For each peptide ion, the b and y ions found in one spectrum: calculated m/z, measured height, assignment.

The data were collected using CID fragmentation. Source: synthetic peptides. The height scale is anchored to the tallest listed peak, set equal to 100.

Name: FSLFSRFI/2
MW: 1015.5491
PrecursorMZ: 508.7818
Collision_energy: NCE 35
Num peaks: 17
235.108 15 b2
261.655 1 y4++
279.170 5 y2
348.192 8 b3
369.700 1 b6++
391.732 6 y6++
435.248 8 y7++
435.271 8 y3
443.235 15 b7++
495.260 12 b4
522.303 41 y4
582.292 2 b5
669.372 100 y5
738.393 6 b6
782.456 32 y6
869.488 8 y7
885.462 8 b7

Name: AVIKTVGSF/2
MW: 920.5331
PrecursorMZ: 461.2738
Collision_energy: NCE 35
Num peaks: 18
166.086 12 y1
171.113 27 b2
253.118 3 y2
284.197 9 b3
310.140 8 y3
376.221 27 y7++
378.734 2 b8++
409.208 2 y4
412.292 2 b4
425.755 3 y8++
510.256 3 y5
513.340 3 b5
612.408 14 b6
638.351 26 y6
669.429 5 b7
751.435 100 y7
756.461 17 b8
850.503 1 y8

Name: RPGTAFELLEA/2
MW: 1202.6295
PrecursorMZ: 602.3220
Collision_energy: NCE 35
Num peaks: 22
219.098 2 y2
242.137 1 b5++
254.161 1 b2
311.183 1 b3
332.182 2 y3
412.230 1 b4
436.735 3 b8++
445.266 1 y4
483.267 1 b5
493.277 21 b9++
557.798 100 b10++
574.308 2 y5
630.336 1 b6
721.377 1 y6
759.378 2 b7
792.414 1 y7
872.462 7 b8
893.461 1 y8
950.483 1 y9
985.547 18 b9
1047.536 1 y10
1114.589 1 b10